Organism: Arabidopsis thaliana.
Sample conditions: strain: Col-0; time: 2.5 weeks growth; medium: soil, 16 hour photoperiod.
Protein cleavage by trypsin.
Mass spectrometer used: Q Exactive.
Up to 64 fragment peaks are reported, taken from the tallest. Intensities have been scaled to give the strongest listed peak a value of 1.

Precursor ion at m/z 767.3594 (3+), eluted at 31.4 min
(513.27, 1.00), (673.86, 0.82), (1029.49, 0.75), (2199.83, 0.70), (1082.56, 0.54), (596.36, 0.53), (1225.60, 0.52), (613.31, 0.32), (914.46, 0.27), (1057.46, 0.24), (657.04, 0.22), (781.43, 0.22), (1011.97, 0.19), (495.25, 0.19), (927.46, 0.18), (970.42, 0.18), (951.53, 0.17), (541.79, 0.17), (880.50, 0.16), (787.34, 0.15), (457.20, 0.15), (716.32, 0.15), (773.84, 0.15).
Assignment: TPEETSAANSSPVDGSASVPGPDK
Confidence: 0.90
Elemental formula: C94H150N26O41
Precursor mass error: +4.9 ppm
Matched intensity: 49%
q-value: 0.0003
Measured neutral mass: 2299.056 Da
Peak annotations: 513.27 (y5), 914.46 (y10), 1029.49 (y11), 1225.60 (y13), 613.31 (y13²⁺), 457.20 (b4), 716.32 (b7), 787.34 (b8), 495.25 (y5-H2O), 970.42 (b10-H2O), 1057.46 (b11-H2O)